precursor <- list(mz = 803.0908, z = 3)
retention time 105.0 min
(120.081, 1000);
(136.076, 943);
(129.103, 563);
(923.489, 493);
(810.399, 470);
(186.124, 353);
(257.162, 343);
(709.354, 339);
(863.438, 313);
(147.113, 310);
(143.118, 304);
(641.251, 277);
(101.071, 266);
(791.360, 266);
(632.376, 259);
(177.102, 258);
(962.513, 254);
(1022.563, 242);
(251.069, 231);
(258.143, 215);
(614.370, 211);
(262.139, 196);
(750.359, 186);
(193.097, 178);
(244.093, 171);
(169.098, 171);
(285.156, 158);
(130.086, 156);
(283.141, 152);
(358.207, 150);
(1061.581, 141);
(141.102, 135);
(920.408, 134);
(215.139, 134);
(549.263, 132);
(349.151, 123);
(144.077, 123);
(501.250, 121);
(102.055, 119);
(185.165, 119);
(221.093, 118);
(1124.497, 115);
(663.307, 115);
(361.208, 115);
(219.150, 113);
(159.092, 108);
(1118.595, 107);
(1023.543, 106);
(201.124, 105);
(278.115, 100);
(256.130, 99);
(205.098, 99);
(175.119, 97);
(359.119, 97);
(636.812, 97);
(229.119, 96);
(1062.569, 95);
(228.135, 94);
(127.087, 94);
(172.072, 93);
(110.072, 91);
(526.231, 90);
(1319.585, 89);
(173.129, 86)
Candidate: [Carbamidomethyl]-VFKSLPGQNEDLVLTGYQVDK (doubtful, 35%)
Neutral mass: 2406.251 Da
Peak labels: imm(Q) 101.071, imm(E) 102.055, imm(F) 120.081, a1 129.103, y1-17 130.086, imm(Y) 136.076, y1 147.113, internal SL-28 173.129, internal GY-28 193.097, internal SL 201.124, internal LT 215.139, internal GY 221.093, internal QV 228.135, internal DL 229.119, internal NE 244.093, y2 262.139, internal PGQ 283.141, internal GYQ 349.151, internal NED 359.119, y3 361.208, b5-18 614.370, b5 632.376, b11^2 636.812, internal PGQNED 641.251, y6 709.354, y7 810.399, y8 923.489, y9 1022.563, y10-17 1118.595

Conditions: The sample comes from Homo sapiens. Recorded for this sample: material: skin stratum corneum (tape strip); clinical group: actinic keratosis lesion. The enzyme used for digestion was trypsin. The peptide ions were fragmented by HCD; the mass spectrometer was Q Exactive.